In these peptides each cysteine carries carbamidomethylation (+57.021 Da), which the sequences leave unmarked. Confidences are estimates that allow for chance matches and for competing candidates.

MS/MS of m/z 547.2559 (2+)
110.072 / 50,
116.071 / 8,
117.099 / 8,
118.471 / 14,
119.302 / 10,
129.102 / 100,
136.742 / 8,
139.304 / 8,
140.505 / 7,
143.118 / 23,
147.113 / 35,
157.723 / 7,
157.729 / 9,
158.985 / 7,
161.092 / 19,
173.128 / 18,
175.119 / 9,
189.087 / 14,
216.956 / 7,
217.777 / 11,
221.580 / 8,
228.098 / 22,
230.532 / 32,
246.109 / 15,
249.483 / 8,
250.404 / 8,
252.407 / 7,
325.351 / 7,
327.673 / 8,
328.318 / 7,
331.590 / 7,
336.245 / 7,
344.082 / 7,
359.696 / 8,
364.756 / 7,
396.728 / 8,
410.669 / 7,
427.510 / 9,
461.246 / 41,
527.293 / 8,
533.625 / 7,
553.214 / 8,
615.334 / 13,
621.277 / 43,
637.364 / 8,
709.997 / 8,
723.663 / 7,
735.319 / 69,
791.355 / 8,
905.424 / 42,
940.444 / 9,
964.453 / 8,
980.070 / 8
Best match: TSGLNCGTQR [99%]
Monoisotopic mass: 1092.4982 Da; Error: -0.9 ppm; Cleavages seen: 6 of 9; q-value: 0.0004; Protein match: Transcriptional repressor NF-X1 (Nfx1, B1AY10); Residues: 27-36; Taxon: Mus musculus; Observed mass: 1092.497 Da; Order taken from the database: T1-S2, G7-Q9
Peak annotations:
110.072 / 50 "?",
116.071 / 8 "?",
117.099 / 8 "?",
118.471 / 14 "?",
119.302 / 10 "?",
129.102 / 100 "?",
136.742 / 8 "?",
139.304 / 8 "?",
140.505 / 7 "?",
143.118 / 23 "?",
147.113 / 35 "?",
157.723 / 7 "?",
157.729 / 9 "?",
158.985 / 7 "?",
161.092 / 19 "a2",
173.128 / 18 "?",
175.119 / 9 "y1",
189.087 / 14 "b2",
216.956 / 7 "?",
217.777 / 11 "?",
221.580 / 8 "?",
228.098 / 22 "b3-H2O",
230.532 / 32 "?",
246.109 / 15 "b3",
249.483 / 8 "?",
250.404 / 8 "?",
252.407 / 7 "?",
325.351 / 7 "?",
327.673 / 8 "?",
328.318 / 7 "?",
331.590 / 7 "?",
336.245 / 7 "?",
344.082 / 7 "?",
359.696 / 8 "?",
364.756 / 7 "?",
396.728 / 8 "?",
410.669 / 7 "?",
427.510 / 9 "?",
461.246 / 41 "y4",
527.293 / 8 "?",
533.625 / 7 "?",
553.214 / 8 "?",
615.334 / 13 "?",
621.277 / 43 "y5",
637.364 / 8 "?",
709.997 / 8 "?",
723.663 / 7 "?",
735.319 / 69 "y6",
791.355 / 8 "?",
905.424 / 42 "y8",
940.444 / 9 "?",
964.453 / 8 "?",
980.070 / 8 "?"

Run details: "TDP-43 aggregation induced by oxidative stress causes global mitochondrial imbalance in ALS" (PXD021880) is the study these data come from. The sample was sourced from Mus musculus. Enzyme: trypsin. Source instrument: Q Exactive HF. Where isotope peaks gave a fragment's charge, it was converted to its singly charged m/z.